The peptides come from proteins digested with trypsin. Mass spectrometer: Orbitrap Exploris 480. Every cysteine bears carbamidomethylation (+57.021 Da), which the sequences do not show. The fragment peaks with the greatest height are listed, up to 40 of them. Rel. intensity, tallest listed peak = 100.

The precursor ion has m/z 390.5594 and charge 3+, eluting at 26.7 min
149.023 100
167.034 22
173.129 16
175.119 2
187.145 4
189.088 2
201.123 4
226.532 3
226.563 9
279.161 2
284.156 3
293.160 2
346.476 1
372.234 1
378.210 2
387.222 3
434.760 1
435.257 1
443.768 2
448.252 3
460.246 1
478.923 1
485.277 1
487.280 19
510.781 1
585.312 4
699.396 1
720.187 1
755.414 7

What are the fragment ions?
175.119 y1 +R | 448.252 y4 +TAT | 585.312 y5 +H | 293.160 y5^2 | 755.414 y7 +GL | 378.210 y7^2 | 434.760 y8^2 +I | 485.277 y9^2 +T | 201.123 b2 +LS | 284.156 b3-18 | 173.129 a2

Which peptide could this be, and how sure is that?
LSTIGLHTATR
Reliability: almost certain

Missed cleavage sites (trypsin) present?
Missed sites: 0.

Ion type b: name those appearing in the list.
b2.

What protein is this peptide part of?
Trehalose synthase (ADP-glucose) (SAMN02745226_00050, A0A1M7RRU2), residues 305 to 315.